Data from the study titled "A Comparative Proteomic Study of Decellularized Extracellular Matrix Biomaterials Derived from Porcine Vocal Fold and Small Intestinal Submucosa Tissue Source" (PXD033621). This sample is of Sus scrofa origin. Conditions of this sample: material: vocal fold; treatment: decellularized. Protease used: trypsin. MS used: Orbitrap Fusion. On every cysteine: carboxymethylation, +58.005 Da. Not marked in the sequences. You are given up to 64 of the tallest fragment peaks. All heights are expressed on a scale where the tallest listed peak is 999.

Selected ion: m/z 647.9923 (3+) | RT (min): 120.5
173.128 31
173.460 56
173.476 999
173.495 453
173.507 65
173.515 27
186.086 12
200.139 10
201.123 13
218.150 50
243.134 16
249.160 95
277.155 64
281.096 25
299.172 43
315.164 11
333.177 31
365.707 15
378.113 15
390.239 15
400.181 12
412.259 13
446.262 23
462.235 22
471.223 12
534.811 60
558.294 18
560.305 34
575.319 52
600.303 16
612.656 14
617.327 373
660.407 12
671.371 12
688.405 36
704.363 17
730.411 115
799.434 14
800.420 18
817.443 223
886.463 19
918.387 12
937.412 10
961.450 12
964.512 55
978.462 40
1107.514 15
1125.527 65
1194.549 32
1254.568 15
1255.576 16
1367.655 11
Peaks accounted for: 218.150 (y2+), 333.177 (y3+), 446.262 (y4+), 560.305 (y5+), 617.327 (y6+), 730.411 (y7+), 365.707 (y7++), 964.512 (y9+), 1254.568 (y11+), 1367.655 (y12+), 277.155 (b2+), 390.239 (b3+), 575.319 (b5+), 688.405 (b6+), 817.443 (b7+), 978.462 (b8+), 1125.527 (b9+), 200.139 (y2-H2O+), 201.123 (y2-NH3+), 315.164 (y3-H2O+), 600.303 (y6-NH3+), 558.294 (b5-NH3+), 671.371 (b6-NH3+), 799.434 (b7-H2O+), 800.420 (b7-NH3+), 1107.514 (b9-H2O+), 1194.549 (b10-H2O+), 249.160 (a2+), 660.407 (a6+), 186.086 (int(GQ)), 243.134 (int(LE)), 299.172 (int(LGQ)), 400.181 (int(GNLD)), 412.259 (int(LGQL)), 462.235 (int(YLGQ)), 1255.576 (y11+ isotope)
First choice: IYLGQLECFSLGNLDAK (0.99)
Modifications: only the fixed ones; Formula: C87H136N20O28S; Mass error: -0.2 ppm; Bonds covered: 13 of 16; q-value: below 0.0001; Stretches of unproven order: I1-Y2, G4-Q5, A16-K17